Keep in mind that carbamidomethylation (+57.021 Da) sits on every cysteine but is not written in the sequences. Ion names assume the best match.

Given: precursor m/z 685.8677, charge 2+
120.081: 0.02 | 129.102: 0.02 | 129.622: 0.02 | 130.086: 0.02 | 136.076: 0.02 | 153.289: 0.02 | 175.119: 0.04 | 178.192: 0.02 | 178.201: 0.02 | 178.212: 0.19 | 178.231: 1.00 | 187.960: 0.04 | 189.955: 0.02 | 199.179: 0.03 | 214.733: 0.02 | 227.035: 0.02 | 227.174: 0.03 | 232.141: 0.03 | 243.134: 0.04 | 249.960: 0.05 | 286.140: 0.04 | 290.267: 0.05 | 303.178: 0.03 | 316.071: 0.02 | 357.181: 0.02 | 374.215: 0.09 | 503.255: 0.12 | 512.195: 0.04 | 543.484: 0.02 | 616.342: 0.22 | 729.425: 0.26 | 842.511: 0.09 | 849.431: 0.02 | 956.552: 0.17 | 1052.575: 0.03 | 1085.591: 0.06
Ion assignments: 175.119 (y1) | 232.141 (y2) | 303.178 (y3) | 374.215 (y4) | 503.255 (y5) | 616.342 (y6) | 729.425 (y7) | 842.511 (y8) | 956.552 (y9) | 1085.591 (y10) | 286.140 (b3) | 512.195 (b5-17) | 199.179 (internal LL-28) | 227.174 (internal LL) | 243.134 (internal LE)
Leading candidate: GDLENLLLEAAGR
Confidence in the match: 0.99
Molecular formula: C58H99N17O21 | Calculated mass: 1369.7201 Da | Error: +0.5 ppm | Matched intensity: 44% | Cleavages seen: 10 of 12

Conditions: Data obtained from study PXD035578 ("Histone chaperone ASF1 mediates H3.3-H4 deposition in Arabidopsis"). The sample is from Arabidopsis thaliana. enzyme=trypsin. Fragment ions were generated by HCD.